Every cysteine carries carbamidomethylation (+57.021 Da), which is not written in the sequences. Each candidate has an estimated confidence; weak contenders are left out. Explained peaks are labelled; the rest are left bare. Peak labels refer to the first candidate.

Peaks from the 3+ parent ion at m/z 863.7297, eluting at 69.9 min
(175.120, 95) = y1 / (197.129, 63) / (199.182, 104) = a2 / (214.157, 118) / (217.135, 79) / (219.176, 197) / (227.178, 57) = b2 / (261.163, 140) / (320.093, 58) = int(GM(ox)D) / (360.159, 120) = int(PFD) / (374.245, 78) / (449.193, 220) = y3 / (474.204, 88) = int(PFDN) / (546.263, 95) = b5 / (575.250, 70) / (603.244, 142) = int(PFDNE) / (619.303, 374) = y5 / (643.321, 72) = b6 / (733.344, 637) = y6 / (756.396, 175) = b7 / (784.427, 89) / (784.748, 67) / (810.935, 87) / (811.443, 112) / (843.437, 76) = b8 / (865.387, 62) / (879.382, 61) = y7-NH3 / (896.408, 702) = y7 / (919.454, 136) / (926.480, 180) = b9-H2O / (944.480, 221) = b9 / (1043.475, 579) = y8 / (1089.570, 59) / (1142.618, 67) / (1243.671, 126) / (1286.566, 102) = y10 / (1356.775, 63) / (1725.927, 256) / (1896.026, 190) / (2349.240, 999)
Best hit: ILGM(ox)DPLSTPFDNEFYNGLCNR (very high, 98%)
PTMs: oxidation on M4; Formula: C113H169N29O37S2; Precursor error: -0.1 ppm; Matched intensity: 58%; Bonds covered: 13 of 21; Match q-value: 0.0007; Species: Homo sapiens; Precursor neutral mass: 2588.167 Da; Cleavage: one end was not made by the enzyme

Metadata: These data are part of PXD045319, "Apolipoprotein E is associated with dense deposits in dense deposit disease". Species sampled: Homo sapiens. The sample: material: laser-microdissected glomeruli (FFPE kidney biopsy); clinical group: dense deposit disease. The enzyme used for digestion was trypsin.